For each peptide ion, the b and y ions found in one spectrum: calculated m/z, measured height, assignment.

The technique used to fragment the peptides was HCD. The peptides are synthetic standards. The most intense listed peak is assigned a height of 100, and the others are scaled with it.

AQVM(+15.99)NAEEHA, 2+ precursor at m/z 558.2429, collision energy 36
{200.103, 100} <b2>; {227.114, 50} <y2>; {299.171, 13} <b3>; {356.156, 23} <y3>; {409.161, 5} <y7(2+)>; {446.207, 3} <b4>; {458.695, 4} <y8(2+)>; {485.199, 16} <y4>;
{513.719, 5} <b9(2+)>; {556.236, 16} <y5>; {670.279, 33} <y6>; {817.315, 32} <y7>; {916.383, 28} <y8>

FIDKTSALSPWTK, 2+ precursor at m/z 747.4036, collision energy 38
{147.113, 26} <y1>; {248.160, 49} <y2>; {261.160, 14} <b2>; {376.187, 10} <b3>; {434.240, 17} <y3>; {531.293, 100} <y4>; {605.329, 8} <b5>; {618.325, 30} <y5>;
{731.409, 12} <y6>; {763.398, 7} <b7>; {802.446, 8} <y7>; {876.483, 4} <b8>; {889.478, 25} <y8>; {990.525, 30} <y9>; {1118.620, 8} <y10>; {1233.647, 11} <y11>

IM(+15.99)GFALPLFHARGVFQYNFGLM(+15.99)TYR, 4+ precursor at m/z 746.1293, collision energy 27
{175.119, 3} <y1>; {261.127, 19} <b2>; {318.148, 4} <b3>; {338.182, 1} <y2>; {350.178, 2} <y5(2+)>; {378.689, 2} <y6(2+)>; {439.230, 3} <y3>; {452.223, 7} <y7(2+)>;
{465.217, 2} <b4>; {509.245, 3} <y8(2+)>; {536.254, 4} <b5>; {572.305, 1} <b10(2+)>; {586.265, 8} <y4>; {590.776, 2} <y9(2+)>; {601.324, 12} <b16(3+)>; {649.338, 6} <b6>;
{655.678, 5} <b17(3+)>; {659.325, 2} <y16(3+)>; {693.693, 17} <b18(3+)>; {699.349, 6} <y5>; {746.391, 100} <b7>; {756.371, 30} <y6>; {761.723, 3} <b20(3+)>; {778.393, 9} <y19(3+)>;
{816.088, 3} <y20(3+)>; {837.453, 3} <b15(2+)>; {839.767, 5} <y21(3+)>; {859.475, 2} <b8>; {884.435, 3} <y14(2+)>; {901.482, 12} <b16(2+)>; {903.439, 15} <y7>; {907.797, 19} <y23(3+)>;
{919.954, 2} <y15(2+)>; {936.466, 3} <b24(3+)>; {956.809, 6} <y24(3+)>; {983.014, 4} <b17(2+)>; {988.483, 4} <y16(2+)>; {1006.543, 3} <b9>; {1017.482, 10} <y8>; {1040.035, 5} <b18(2+)>;
{1062.018, 4} <y17(2+)>; {1167.086, 12} <y19(2+)>; {1180.546, 4} <y9>

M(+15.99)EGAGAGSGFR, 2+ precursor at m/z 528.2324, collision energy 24
{175.119, 6} <y1>; {277.085, 83} <b2>; {322.187, 3} <y2>; {326.164, 1} <y7(2+)>; {334.107, 35} <b3>; {361.683, 1} <y8(2+)>; {379.209, 12} <y3>; {390.193, 2} <y9(2+)>;
{405.144, 53} <b4>; {454.715, 1} <y10(2+)>; {462.165, 9} <b5>; {466.241, 11} <y4>; {523.262, 72} <y5>; {533.202, 17} <b6>; {590.224, 2} <b7>; {594.299, 25} <y6>;
{651.321, 98} <y7>; {677.256, 2} <b8>; {722.358, 29} <y8>; {734.277, 1} <b9>; {779.379, 100} <y9>; {881.346, 2} <b10>; {908.422, 10} <y10>

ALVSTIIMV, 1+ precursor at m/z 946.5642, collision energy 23
{249.127, 5} <y2>; {284.197, 5} <b3>; {472.277, 21} <b5>; {585.361, 93} <b6>; {663.375, 7} <y6>; {698.445, 100} <b7>; {829.485, 45} <b8>

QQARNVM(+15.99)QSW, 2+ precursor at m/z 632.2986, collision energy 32
{205.097, 100} <y1>; {257.124, 14} <b2>; {292.129, 78} <y2>; {422.708, 30} <b7(2+)>; {598.306, 14} <b5>; {697.374, 49} <b6>; {844.409, 77} <b7>; {936.436, 12} <y7>;
{972.468, 45} <b8>; {1007.473, 38} <y8>; {1059.500, 17} <b9>

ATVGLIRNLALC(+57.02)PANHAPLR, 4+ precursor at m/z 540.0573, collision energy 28
{173.092, 17} <b2>; {175.119, 3} <y1>; {297.180, 4} <y5(2+)>; {329.182, 2} <b4>; {354.201, 2} <y6(2+)>; {385.256, 7} <y3>; {413.251, 1} <b8(2+)>; {438.246, 23} <y8(2+)>;
{442.266, 1} <b5>; {456.293, 10} <y4>; {469.793, 1} <b9(2+)>; {518.261, 12} <y9(2+)>; {534.960, 4} <y14(3+)>; {572.654, 14} <y15(3+)>; {574.803, 7} <y10(2+)>; {593.352, 5} <y5>;
{610.349, 13} <y16(3+)>; {624.009, 10} <b18(3+)>; {629.356, 100} <y17(3+)>; {662.379, 72} <y18(3+)>; {666.864, 3} <y12(2+)>; {690.395, 2} <b13(2+)>; {696.062, 8} <y19(3+)>; {707.395, 6} <y6>;
{723.885, 2} <y13(2+)>; {778.432, 3} <y7>; {825.494, 2} <b8>; {858.478, 2} <y15(2+)>; {875.485, 21} <y8>; {1035.515, 2} <y9>

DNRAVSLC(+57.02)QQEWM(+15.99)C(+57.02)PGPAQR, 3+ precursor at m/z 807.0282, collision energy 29
{175.119, 26} <y1>; {313.174, 25} <y6(2+)>; {471.267, 40} <y4>; {522.748, 17} <b9(2+)>; {528.289, 33} <y5>; {556.284, 38} <b5>; {625.342, 100} <y6>; {744.338, 17} <b12(2+)>;
{756.400, 37} <b7>; {785.372, 79} <y7>; {916.431, 32} <b8>; {932.400, 50} <y15(2+)>; {932.408, 50} <y8>; {1044.489, 31} <b9>; {1118.487, 38} <y9>; {1172.548, 22} <b10>;
{1247.530, 33} <y10>; {1301.590, 35} <b11>

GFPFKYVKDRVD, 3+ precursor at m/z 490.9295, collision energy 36
{134.045, 1} <y1>; {205.097, 13} <b2>; {233.113, 1} <y2>; {302.150, 1} <b3>; {316.672, 5} <y5(2+)>; {366.206, 3} <y6(2+)>; {389.214, 28} <y3>; {420.226, 1} <b7(2+)>;
{447.738, 13} <y7(2+)>; {449.218, 2} <b4>; {504.241, 41} <y4>; {511.785, 52} <y8(2+)>; {577.313, 1} <b5>; {585.319, 58} <y9(2+)>; {632.336, 60} <y5>; {633.846, 47} <y10(2+)>;
{731.405, 59} <y6>; {740.377, 1} <b6>; {894.468, 100} <y7>; {1022.563, 31} <y8>; {1169.631, 11} <y9>

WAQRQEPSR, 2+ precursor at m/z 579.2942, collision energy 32
{175.119, 44} <y1>; {258.124, 11} <b2>; {359.204, 100} <y3>; {386.182, 3} <b3>; {386.707, 2} <y6(2+)>; {450.736, 4} <y7(2+)>; {486.254, 9} <y8(2+)>; {488.246, 8} <y4>;
{542.283, 9} <b4>; {616.305, 21} <y5>; {670.342, 8} <b5>; {772.406, 5} <y6>; {799.385, 85} <b6>; {983.469, 19} <b8>

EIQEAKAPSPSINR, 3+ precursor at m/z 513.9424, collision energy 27
{175.119, 2} <y1>; {243.134, 11} <b2>; {289.162, 2} <y2>; {293.669, 90} <y5(2+)>; {337.185, 1} <y6(2+)>; {371.193, 4} <b3>; {385.706, 16} <b7(2+)>; {385.711, 16} <y7(2+)>;
{402.246, 11} <y3>; {421.230, 17} <y8(2+)>; {485.277, 15} <y9(2+)>; {489.278, 33} <y4>; {520.796, 27} <y10(2+)>; {571.272, 2} <b5>; {585.317, 44} <y11(2+)>; {586.331, 100} <y5>;
{649.347, 68} <y12(2+)>; {673.363, 20} <y6>; {705.889, 1} <y13(2+)>; {770.404, 79} <b7>; {770.416, 79} <y7>; {841.453, 26} <y8>; {954.489, 4} <b9>; {969.548, 4} <y9>

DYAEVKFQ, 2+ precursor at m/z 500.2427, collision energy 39
{147.076, 63} <y1>; {279.098, 100} <b2>; {294.145, 77} <y2>; {350.135, 23} <b3>; {422.240, 84} <y3>; {479.177, 7} <b4>; {521.308, 37} <y4>; {650.351, 13} <y5>;
{721.388, 20} <y6>